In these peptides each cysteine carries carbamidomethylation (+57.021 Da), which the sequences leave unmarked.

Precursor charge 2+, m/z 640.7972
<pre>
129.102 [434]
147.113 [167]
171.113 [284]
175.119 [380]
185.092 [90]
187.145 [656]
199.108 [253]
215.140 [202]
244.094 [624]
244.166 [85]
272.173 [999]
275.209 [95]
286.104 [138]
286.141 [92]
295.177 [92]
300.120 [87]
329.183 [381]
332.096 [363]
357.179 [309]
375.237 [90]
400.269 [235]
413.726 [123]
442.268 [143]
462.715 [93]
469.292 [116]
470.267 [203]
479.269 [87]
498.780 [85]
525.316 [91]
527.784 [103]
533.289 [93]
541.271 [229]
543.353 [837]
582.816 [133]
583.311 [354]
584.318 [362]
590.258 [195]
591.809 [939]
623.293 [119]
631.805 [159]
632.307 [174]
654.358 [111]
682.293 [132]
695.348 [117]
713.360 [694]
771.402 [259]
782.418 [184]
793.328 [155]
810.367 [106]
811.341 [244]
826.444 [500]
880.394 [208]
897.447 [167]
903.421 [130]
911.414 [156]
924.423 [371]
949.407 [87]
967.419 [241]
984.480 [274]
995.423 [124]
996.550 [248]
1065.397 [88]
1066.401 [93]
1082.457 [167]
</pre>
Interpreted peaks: 175.119 y1; 400.269 y3; 682.293 y5; 811.341 y6; 924.423 y7; 462.715 y7++; 244.094 b3; 357.179 b4; 470.267 b5; 469.292 y4-H3PO4; 584.318 y5-H3PO4; 713.360 y6-H3PO4; 793.328 y6-H2O; 826.444 y7-H3PO4; 413.726 y7-H3PO4++; 527.784 y9-H3PO4++; 329.183 a4; 442.268 a5; 591.809 prec-H3PO4++; 286.141 int. GDL
Peptide: AGDLLEDS(ph)PKR
Certainty: confident
Mods: phosphorylation on S8
Molecular formula: C50H86N15O22P
Theoretical neutral mass: 1279.5809 Da
Intensity explained: 40%
Backbone bonds with an ion: 6 of 10
Measured neutral mass: 1279.580 Da

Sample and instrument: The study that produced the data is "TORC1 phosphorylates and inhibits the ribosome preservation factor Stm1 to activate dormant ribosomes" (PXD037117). The study's record names Saccharomyces cerevisiae and Homo sapiens. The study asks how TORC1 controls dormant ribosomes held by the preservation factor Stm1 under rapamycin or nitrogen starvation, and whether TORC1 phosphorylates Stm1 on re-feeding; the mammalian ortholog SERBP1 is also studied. Sample conditions: extract: phosphopeptides (Fe(III)-IMAC enrichment). Source instrument: Orbitrap Fusion Lumos.